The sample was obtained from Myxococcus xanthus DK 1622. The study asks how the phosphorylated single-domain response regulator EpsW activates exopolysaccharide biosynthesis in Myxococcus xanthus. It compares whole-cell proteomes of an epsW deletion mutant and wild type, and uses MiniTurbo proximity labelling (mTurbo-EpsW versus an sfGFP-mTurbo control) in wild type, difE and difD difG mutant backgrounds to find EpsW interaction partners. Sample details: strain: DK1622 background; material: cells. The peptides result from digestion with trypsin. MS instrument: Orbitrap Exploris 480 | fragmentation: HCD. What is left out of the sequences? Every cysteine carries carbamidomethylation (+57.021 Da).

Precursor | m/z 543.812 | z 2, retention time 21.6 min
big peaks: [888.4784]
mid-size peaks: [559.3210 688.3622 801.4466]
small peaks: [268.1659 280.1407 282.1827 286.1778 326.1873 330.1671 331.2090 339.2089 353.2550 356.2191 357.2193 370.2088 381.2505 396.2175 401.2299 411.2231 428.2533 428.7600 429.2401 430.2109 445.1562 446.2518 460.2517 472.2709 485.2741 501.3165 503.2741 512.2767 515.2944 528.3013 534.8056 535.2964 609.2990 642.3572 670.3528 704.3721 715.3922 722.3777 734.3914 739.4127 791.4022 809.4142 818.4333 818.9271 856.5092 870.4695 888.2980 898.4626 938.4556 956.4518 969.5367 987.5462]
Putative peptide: VVSLEVEGVR 99%
Formula: C47H83N13O16; Calculated monoisotopic mass: 1085.6081 Da; Intensity explained: 76%; Bond coverage: 7 of 9; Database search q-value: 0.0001; Protein match: Probable ATP-binding protein YbiT (MXAN_3339, Q1D735); Order not shown by the fragments: G8-R10
Labelled peaks: b3-18 = 268.1659; b3 = 286.1778; int. SLE = 330.1671; y3 = 331.2090; b4-18 = 381.2505; y7(2+) = 401.2299; y4 = 460.2517; y9-18(2+) = 485.2741; b5 = 528.3013; p-18(2+) = 534.8056; p-17(2+) = 535.2964; y5 = 559.3210; y6-18 = 670.3528; y6 = 688.3622; y7 = 801.4466; y8-18 = 870.4695; y8 = 888.4784; y9-18 = 969.5367; y9 = 987.5462